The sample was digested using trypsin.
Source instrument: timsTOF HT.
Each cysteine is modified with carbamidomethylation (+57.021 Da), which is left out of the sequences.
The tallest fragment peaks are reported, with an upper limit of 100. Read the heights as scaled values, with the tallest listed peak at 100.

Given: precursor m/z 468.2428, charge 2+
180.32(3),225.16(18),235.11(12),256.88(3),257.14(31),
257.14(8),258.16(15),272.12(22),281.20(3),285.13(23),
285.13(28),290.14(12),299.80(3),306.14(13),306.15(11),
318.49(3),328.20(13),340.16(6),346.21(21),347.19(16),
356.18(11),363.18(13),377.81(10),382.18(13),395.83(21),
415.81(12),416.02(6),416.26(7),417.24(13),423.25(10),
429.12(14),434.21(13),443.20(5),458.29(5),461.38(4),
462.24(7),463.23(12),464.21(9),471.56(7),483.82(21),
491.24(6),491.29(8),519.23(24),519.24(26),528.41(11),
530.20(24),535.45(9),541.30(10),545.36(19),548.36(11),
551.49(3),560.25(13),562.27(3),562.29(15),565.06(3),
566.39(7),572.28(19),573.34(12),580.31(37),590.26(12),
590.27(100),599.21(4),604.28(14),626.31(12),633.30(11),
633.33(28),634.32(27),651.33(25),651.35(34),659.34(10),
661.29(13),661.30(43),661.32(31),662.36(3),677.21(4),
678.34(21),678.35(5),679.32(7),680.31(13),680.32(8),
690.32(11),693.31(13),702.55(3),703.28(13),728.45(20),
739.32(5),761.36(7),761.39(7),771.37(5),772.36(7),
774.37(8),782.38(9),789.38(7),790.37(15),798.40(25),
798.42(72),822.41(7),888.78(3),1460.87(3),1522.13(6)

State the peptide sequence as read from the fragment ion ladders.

For precursor m/z 468.2428 and charge 2+: neutral mass 934.471 Da.

Series: y; read from: C-terminus; start: water plus a proton (19.018):
y? 346.21: +327.19 = a stretch of undetermined residues
y? 417.24: +71.03 = A
y? 580.31: +163.07 = Y
y? 651.35: +71.04 = A
y? 798.42: +147.07 = F
MH+ - last y ion: 137.06 = H

b-ion series, N-terminus onward, starting at 1.007 (a proton):
b2 285.13: +284.12 = a gap that could be F + H
b3 356.18: +71.05 = A
b4 519.23: +163.05 = Y
b5 590.27: +71.04 = A
b6 661.30: +71.03 = A
Between the last b ion and the whole peptide (MH+ - H2O): 256.17 = a gap that could be K + Q

Combined: HFAYAA{256.17}. These steps give only the mass of each gap.

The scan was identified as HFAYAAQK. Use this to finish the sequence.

256.17 Da is QK, whose residues add up to 256.154.
Peptide mass: 934.466 Da (calculated).

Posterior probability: 0.99
Peak labels:
590.27	b5
798.42	y7
661.30	b6
580.31	y5
651.35	y6
257.14	a2
285.13	b2
634.32	y6-NH3
519.23	b4
346.21	y3
382.18	internal FAY
328.20	y3-H2O
417.24	y4
356.18	b3
306.15	internal AYA
789.38	b7
491.24	a4
771.37	b7-H2O